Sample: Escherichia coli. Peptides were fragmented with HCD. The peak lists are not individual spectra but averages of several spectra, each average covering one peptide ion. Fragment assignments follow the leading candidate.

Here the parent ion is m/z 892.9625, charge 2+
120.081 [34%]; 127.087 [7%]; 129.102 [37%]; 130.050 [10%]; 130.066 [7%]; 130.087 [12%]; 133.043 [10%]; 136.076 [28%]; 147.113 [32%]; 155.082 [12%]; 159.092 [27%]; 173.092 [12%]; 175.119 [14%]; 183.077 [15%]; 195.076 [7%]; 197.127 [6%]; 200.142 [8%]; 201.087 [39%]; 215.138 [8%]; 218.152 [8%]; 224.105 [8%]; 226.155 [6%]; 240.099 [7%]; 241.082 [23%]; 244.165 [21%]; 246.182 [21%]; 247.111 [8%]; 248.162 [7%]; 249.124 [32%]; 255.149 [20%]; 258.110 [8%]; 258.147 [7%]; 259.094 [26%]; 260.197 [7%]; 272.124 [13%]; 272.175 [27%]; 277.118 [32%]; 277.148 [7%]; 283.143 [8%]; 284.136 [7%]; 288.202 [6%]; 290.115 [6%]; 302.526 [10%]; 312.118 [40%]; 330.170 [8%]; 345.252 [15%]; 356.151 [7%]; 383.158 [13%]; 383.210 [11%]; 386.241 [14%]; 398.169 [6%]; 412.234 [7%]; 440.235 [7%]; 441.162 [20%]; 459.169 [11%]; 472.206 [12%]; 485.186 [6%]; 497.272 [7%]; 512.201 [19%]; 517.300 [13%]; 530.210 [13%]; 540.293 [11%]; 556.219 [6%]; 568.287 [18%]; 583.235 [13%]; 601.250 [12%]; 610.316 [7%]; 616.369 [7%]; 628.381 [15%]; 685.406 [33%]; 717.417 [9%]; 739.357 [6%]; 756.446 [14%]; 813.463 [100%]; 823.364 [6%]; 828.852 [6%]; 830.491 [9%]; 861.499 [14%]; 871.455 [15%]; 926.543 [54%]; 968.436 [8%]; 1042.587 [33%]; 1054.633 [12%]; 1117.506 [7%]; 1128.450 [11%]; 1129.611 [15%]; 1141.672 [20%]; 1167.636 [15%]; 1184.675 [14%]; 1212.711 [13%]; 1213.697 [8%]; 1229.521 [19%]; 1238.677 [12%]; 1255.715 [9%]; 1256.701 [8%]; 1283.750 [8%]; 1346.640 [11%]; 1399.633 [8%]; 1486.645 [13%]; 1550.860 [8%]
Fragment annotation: y1 +K (147.11), y2 +V (246.18), y3 +V (345.25), y5 +PW (628.38), y6 +G (685.41), y7 +A (756.45), y8 +G (813.46), y9 +I (926.54), y10 +K (1054.63), y11 +S[+43.0058] (1184.68), y12 +A (1255.72), b2 +EA (201.09), b4 +EE (459.17), b5 +A (530.21), b6 +A (601.25), y1-H2O (129.10), y1-NH3 (130.09), y11-NH3 (1167.64), y12-NH3 (1238.68), b2-H2O (183.08), b3-H2O (312.12), b4-H2O (441.16), b5-H2O (512.20), b6-H2O (583.24), a2 (173.09), internal EAA (272.12), internal GAGP (283.14), internal PWV (383.21), internal GPWV (440.24), immonium W (159.09), y12 iso1 (1256.70)
Top candidate: EAEEAAS[+43.0058]KIGAGPWVVK - high
Molecular formula: C79H125N21O26
Monoisotopic mass: 1783.9105 Da
Matched intensity: 45%
Backbone bonds with an ion: 13 of 16
Stretches of unproven order: E1-A2, P13-W14